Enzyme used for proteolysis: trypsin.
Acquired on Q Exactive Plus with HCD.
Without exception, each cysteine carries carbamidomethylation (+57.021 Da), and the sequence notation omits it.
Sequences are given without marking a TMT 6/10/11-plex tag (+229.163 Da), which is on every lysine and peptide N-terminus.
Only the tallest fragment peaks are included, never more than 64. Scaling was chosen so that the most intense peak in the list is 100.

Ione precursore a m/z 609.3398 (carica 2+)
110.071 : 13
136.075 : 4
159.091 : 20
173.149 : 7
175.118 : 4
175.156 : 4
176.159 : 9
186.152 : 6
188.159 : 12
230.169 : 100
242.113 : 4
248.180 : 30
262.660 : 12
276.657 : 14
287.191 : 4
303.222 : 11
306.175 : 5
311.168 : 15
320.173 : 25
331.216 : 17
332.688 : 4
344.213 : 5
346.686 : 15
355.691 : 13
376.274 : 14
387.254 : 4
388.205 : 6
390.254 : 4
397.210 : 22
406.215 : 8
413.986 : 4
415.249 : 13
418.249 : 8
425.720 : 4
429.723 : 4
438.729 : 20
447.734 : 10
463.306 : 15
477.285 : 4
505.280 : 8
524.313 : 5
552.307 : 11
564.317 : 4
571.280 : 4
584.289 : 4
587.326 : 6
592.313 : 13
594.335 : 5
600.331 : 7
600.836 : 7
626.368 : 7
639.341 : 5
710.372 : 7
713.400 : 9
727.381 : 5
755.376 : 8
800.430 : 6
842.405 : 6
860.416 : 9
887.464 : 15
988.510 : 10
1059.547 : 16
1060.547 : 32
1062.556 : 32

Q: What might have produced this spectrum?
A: TSSSYSK (99%)

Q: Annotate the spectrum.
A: [(230.169, "intact tag"), (331.216, "b_1"), (463.306, "y_2"), (887.464, "y_6"), (376.274, "y_1"), (592.313, "b_4"), (303.222, "a_1"), (713.400, "y_4"), (755.376, "b_5"), (505.280, "b_3"), (418.249, "b_2"), (600.836, "prec-H2O^2+ isotope"), (626.368, "y_3"), (600.331, "prec-H2O^2+"), (800.430, "y_5"), (842.405, "b_6"), (727.381, "a_5"), (136.075, "immonium Y"), (477.285, "a_3"), (564.317, "a_4"), (390.254, "a_2")]

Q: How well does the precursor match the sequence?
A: Expected m/z 609.3425; deviation -4.5 ppm.

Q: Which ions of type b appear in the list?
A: b1, b2, b3, b4, b5 and b6.